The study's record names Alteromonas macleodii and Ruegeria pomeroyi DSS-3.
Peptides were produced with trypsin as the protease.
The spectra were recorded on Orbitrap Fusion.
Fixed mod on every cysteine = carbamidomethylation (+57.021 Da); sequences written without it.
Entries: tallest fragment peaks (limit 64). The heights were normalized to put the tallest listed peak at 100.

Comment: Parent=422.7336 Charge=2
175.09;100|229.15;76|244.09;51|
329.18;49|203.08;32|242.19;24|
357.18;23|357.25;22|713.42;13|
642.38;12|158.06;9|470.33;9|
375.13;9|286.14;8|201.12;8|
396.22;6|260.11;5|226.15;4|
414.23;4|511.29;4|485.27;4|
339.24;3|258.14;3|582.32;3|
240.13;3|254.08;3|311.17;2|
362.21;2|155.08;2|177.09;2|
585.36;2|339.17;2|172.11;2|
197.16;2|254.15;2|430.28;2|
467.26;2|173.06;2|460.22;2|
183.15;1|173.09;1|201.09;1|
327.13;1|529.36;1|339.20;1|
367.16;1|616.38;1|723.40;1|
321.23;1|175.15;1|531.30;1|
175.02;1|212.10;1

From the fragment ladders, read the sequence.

Precursor record: m/z 422.7336 | charge 2+ | neutral mass 843.453 Da.

Beginning at water plus a proton (19.018), read the y ions from the C-terminus:
y2 229.15: +210.13 = a gap consistent with L/I + P
y3 357.25: +128.10 = K
y4 470.33: +113.08 = L/I
y5 585.36: +115.03 = D
y6 642.38: +57.02 = G
y7 713.42: +71.04 = A
Step from the last y ion to MH+: 131.04 = M

b ladder from the N-terminus, baseline proton = 1.007:
b2 203.08: +202.07 = a gap consistent with A + M, or D + S
b3 260.11: +57.03 = G
b4 375.13: +115.02 = D

From these steps alone: MAGDLK<210.13>. Each L may be isoleucine.

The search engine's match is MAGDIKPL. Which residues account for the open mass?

210.13 Da is PL, whose residues add up to 210.137.
Whole peptide: calculated 843.452 Da, measured 843.453.

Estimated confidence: near certain
Assigned peaks:
- y2, 229.15
- y3, 357.25
- y4, 470.33
- y5, 585.36
- y6, 642.38
- y7, 713.42
- b2, 203.08
- b3, 260.11
- b4, 375.13
- y3-H2O, 339.24
- a2, 175.09
- int GD, 173.06
- int KP, 226.15
- int IK, 242.19
- int AGD, 244.09
- int GDI, 286.14
- int AGDI, 357.18
- int GDIK, 414.23